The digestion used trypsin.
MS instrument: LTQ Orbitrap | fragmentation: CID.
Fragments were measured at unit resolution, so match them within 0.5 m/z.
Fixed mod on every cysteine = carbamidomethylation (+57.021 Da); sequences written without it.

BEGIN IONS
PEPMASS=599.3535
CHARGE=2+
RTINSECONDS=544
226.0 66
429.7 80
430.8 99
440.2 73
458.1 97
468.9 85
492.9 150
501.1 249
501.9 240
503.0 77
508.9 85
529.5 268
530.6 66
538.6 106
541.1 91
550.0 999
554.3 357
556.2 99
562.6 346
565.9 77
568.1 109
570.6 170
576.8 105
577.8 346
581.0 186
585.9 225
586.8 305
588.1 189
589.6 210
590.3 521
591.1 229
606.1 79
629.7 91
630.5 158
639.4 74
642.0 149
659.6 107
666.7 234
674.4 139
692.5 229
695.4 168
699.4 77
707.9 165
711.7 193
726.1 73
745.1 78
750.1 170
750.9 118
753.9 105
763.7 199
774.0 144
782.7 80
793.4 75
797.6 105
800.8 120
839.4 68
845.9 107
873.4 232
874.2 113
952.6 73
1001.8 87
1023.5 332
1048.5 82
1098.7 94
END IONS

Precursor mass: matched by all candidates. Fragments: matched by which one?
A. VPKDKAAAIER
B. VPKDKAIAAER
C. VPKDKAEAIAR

Answer: C
Number of matched b and y ions: 10 for A, 10 for B and 12 for C.

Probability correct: 0.99
Interpreted peaks:
ion	m/z
b_4+	440.2
y_10++	550.0
b_5+	568.1
p-H2O++	590.3
y_6+	630.5
b_6+	639.4
b_8+	839.4
y_8+	873.4
y_8+ 13C	874.2
b_9+	952.6
b_10+	1023.5
y_10+	1098.7